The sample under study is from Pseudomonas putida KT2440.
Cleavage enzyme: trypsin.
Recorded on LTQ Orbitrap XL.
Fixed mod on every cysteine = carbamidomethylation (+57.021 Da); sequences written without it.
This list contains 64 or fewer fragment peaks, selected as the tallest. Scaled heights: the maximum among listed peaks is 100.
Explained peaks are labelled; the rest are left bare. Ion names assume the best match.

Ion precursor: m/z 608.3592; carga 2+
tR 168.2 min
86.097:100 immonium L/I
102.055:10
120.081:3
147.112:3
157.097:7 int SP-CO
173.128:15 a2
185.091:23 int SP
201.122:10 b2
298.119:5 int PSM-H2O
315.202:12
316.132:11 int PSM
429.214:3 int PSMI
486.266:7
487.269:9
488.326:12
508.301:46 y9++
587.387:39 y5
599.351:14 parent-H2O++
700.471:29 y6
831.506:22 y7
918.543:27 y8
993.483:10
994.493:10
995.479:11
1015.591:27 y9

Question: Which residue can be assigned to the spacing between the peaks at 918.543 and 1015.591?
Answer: The gap comes to 97.048. The residue that fits is proline (P), residue mass 97.053.

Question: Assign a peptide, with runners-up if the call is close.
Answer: ISPSMIVLVTR
P(correct): 99%
Other contenders: none

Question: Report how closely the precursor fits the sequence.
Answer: By calculation the m/z is 608.3601, which means an error of -1.5 ppm.

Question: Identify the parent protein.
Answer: NAD-capped RNA hydrolase NudC (nudC, Q88FQ8), residues 141 to 151.